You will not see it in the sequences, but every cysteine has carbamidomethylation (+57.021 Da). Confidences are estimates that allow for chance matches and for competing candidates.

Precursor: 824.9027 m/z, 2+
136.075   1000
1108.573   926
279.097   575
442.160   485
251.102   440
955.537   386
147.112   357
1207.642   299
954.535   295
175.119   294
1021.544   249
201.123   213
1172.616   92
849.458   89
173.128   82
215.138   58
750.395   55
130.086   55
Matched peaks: 147.112 y(1), 750.395 y(6), 849.458 y(7), 1021.544 y(9), 1108.573 y(10), 1207.642 y(11), 279.097 b(2), 442.160 b(3), 130.086 y(1)-NH3, 251.102 a(2), 173.128 int. TV-CO, 201.123 int. TV, 136.075 imm Y
Assignment: DYYVSTAVCRSTVK (confident, 99%)
Formula: C71H113N19O24S; Explained intensity: 81%; Protein match: Secreted phosphoprotein 24 (SPP2, Q13103); Protein's organism: Homo sapiens; Precursor neutral mass: 1647.791 Da; Order not fixed by the main ion series: D1-Y2, T6-A7, C9-V13

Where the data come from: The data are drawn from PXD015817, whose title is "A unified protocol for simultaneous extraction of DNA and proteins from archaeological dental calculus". Organism(s): Homo sapiens. Recorded for this sample: material: archaeological dental calculus. Proteolysis was carried out with trypsin. The instrument in this experiment was Q Exactive.